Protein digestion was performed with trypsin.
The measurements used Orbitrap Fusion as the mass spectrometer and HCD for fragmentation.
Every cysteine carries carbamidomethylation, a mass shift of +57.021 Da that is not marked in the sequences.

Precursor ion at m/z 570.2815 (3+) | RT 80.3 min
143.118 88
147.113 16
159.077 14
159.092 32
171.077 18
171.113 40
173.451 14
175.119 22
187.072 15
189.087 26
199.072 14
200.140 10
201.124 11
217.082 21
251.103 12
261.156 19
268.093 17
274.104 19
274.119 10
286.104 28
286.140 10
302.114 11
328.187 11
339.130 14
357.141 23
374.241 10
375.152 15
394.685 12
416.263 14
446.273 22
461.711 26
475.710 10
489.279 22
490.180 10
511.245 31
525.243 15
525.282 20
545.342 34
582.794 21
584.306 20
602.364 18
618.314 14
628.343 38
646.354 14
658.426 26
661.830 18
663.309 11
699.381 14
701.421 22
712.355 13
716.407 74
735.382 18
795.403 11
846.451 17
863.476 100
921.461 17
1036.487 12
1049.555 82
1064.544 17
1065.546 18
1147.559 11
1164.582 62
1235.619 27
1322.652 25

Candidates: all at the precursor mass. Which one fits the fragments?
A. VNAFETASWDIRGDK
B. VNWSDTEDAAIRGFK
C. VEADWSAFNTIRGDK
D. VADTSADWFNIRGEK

D, namely VADTSADWFNIRGEK. Matched b and y fragment ions: 1 for A, 1 for B, 1 for C and 16 for D.

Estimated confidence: 0.99
Peak assignments:
| m/z | ion |
|---|---|
| 147.11 | y1 |
| 489.28 | y4 |
| 602.36 | y5 |
| 716.41 | y6 |
| 863.48 | y7 |
| 1049.56 | y8 |
| 525.28 | y8++ |
| 1164.58 | y9 |
| 582.79 | y9++ |
| 1235.62 | y10 |
| 618.31 | y10++ |
| 1322.65 | y11 |
| 661.83 | y11++ |
| 712.36 | y12++ |
| 171.11 | b2 |
| 286.14 | b3 |
| 699.38 | y6-NH3 |
| 846.45 | y7-NH3 |
| 1147.56 | y9-NH3 |
| 143.12 | a2 |
| 159.08 | int. SA |
| 171.08 | int. TS-H2O |
| 187.07 | int. AD |
| 189.09 | int. TS |
| 199.07 | int. DT-H2O |
| 217.08 | int. DT |
| 274.10 | int. SAD |
| 274.12 | int. DW-CO |
| 302.11 | int. DW |
| 375.15 | int. ADTS |
| 159.09 | immonium W |